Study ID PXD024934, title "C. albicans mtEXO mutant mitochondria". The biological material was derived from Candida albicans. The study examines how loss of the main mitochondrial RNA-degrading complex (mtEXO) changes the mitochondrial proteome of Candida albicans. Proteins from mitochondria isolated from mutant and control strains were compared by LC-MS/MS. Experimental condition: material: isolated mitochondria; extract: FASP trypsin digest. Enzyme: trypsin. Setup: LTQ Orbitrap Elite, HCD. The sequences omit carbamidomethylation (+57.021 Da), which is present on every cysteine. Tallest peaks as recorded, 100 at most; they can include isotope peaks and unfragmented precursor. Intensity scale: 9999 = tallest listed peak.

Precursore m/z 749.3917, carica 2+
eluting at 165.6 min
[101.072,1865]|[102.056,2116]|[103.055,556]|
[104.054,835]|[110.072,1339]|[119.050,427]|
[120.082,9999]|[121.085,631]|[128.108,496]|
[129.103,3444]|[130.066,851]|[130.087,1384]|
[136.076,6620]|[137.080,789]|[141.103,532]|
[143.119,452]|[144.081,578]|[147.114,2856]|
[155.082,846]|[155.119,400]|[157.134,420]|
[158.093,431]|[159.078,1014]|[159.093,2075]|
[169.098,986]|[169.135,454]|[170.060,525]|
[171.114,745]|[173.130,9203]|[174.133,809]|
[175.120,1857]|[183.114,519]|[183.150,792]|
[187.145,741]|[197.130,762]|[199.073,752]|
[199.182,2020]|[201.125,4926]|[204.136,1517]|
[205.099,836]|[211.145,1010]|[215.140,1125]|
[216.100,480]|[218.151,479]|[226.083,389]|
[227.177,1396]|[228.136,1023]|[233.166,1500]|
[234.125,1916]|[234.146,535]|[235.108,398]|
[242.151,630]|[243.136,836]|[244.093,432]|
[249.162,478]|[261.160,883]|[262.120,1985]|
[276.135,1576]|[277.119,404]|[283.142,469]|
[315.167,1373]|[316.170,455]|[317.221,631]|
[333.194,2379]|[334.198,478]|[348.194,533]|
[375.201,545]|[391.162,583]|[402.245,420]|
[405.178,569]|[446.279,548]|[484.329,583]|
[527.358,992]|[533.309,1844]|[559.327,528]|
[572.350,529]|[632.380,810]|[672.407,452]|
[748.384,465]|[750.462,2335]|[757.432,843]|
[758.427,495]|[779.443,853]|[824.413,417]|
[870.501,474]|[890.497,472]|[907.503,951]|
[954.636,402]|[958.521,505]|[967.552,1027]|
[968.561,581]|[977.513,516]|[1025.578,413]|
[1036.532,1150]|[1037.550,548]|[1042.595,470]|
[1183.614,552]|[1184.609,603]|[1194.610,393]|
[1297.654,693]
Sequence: SLNFEQFVSLWK [99%]
Modifications: none | Molecular formula: C72H104N16O19 | Mass error: +1.7 ppm | Intensity explained: 47% | From protein: EF-hand domain-containing protein (CAALFM_C208020CA, Q5A2T4) | Stretches of unproven order: S1-L2
Marked peaks: imm(Q) = 101.07; imm(E) = 102.06; imm(F) = 120.08; imm(F) 13C = 121.09; y1-H2O = 129.10; y1-NH3 = 130.09; y1 = 147.11; imm(W) = 159.09; a2 = 173.13; a2 13C = 174.13; b2-H2O = 183.11; b2 = 201.13; b3 = 315.17; b3 13C = 316.17; y2 = 333.19; y2 13C = 334.20; int(LNF) = 375.20; int(NFE) = 391.16; int(FEQ) = 405.18; y3 = 446.28; y4 = 533.31; y5 = 632.38; y6 = 779.44; y7 = 907.50; y8 = 1036.53; y9 = 1183.61; y9 13C = 1184.61; y10 = 1297.65